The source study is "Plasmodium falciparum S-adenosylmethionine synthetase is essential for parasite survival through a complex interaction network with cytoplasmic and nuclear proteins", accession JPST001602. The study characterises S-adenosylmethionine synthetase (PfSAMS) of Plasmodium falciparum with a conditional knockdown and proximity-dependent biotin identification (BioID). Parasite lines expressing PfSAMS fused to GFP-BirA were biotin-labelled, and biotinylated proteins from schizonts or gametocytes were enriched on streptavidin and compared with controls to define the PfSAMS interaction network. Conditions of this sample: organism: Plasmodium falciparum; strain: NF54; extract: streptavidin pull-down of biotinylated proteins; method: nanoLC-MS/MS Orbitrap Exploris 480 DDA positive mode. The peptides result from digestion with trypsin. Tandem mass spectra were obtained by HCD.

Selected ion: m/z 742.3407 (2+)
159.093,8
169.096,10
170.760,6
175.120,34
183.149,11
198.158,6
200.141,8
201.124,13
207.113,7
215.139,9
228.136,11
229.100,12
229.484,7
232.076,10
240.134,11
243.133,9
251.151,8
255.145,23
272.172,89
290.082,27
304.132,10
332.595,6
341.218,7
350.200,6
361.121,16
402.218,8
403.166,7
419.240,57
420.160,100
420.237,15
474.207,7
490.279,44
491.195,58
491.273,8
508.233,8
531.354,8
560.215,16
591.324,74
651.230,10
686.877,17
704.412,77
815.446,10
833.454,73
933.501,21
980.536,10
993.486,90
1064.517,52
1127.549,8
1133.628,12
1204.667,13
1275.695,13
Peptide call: C(+39.99)IYAC(+57.02)ELTAFPR (prob. 70%)
Measured neutral mass: 1482.667 Da
Fragment assignments:
* 175.120 = y1
* 215.139 = internal LT
* 229.100 = a2
* 232.076 = internal AC(+57.02)
* 243.133 = internal EL
* 255.145 = y2-NH3
* 272.172 = y2
* 290.082 = internal C(+57.02)E
* 361.121 = internal AC(+57.02)E
* 402.218 = y3-NH3
* 403.166 = internal C(+57.02)EL
* 419.240 = y3
* 420.160 = b3
* 490.279 = y4
* 491.195 = b4
* 591.324 = y5
* 651.230 = b5
* 704.412 = y6
* 815.446 = y7-H2O
* 833.454 = y7
* 993.486 = y8
* 1064.517 = y9